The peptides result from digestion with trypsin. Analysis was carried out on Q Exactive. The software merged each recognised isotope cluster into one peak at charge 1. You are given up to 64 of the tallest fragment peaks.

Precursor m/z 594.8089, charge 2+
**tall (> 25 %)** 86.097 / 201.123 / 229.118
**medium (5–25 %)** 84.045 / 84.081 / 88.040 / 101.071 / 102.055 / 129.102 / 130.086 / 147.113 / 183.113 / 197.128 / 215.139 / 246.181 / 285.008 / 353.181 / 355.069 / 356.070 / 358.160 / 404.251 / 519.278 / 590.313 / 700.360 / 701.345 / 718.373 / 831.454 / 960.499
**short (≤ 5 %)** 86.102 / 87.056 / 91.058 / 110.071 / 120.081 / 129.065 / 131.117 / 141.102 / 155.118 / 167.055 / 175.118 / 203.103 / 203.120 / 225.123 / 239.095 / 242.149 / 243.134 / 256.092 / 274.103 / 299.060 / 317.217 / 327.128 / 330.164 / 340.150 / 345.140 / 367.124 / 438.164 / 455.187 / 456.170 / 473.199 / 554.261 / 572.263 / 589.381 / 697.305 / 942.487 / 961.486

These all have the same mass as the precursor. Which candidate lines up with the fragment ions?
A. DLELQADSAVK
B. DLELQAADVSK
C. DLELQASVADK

A, i.e. DLELQADSAVK.

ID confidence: 99%
Assigned peaks: y1 = 147.11 | y2 = 246.18 | y3 = 317.22 | y4 = 404.25 | y5 = 519.28 | y6 = 590.31 | y7 = 718.37 | y8 = 831.45 | y9 = 960.50 | b2 = 229.12 | b3 = 358.16 | y1-H2O = 129.10 | y1-NH3 = 130.09 | y7-H2O = 700.36 | y7-NH3 = 701.35 | y9-H2O = 942.49 | b3-H2O = 340.15 | a1 = 88.04 | a2 = 201.12 | a3 = 330.16 | int LE-CO = 215.14 | int LE-H2O = 225.12 | int LQ = 242.15 | int LE = 243.13 | int ADS-H2O = 256.09 | int ADS = 274.10 | int ADSA = 345.14 | imm. E-H2O = 84.05 | imm. K-NH3 = 84.08 | imm. L/I = 86.10 | imm. Q = 101.07 | imm. E = 102.06